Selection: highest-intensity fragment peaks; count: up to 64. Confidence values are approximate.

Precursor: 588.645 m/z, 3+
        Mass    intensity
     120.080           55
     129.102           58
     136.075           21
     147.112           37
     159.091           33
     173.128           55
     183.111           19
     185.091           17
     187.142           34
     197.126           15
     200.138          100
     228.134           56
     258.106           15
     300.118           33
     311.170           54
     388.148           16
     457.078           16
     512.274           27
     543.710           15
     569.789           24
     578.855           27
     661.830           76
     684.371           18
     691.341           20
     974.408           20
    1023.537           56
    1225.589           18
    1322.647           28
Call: NLTIPSDPEIHVDSVK (90%)
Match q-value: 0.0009; Organism: Caenorhabditis elegans; Measured neutral mass: 1762.913 Da
Identified fragments: 200.138 a(2), 661.830 y(12)²⁺, 129.102 y(1)-H2O, 228.134 b(2), 1023.537 y(9), 311.170 b(3)-H2O, 147.112 y(1), 300.118 internal PSD, 1322.647 y(12), 512.274 y(9)²⁺, 569.789 y(10)²⁺, 691.341 internal PEIHVD, 1225.589 y(11), 684.371 y(6), 185.091 internal PS

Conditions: Source organism: Caenorhabditis elegans. Experimental condition: material: embryos; treatment: heat stress (26 °C); extract: GFP-Trap immunoprecipitation. The proteins had been digested by trypsin. Tandem mass spectra were obtained on Orbitrap Exploris 480 by means of HCD fragmentation.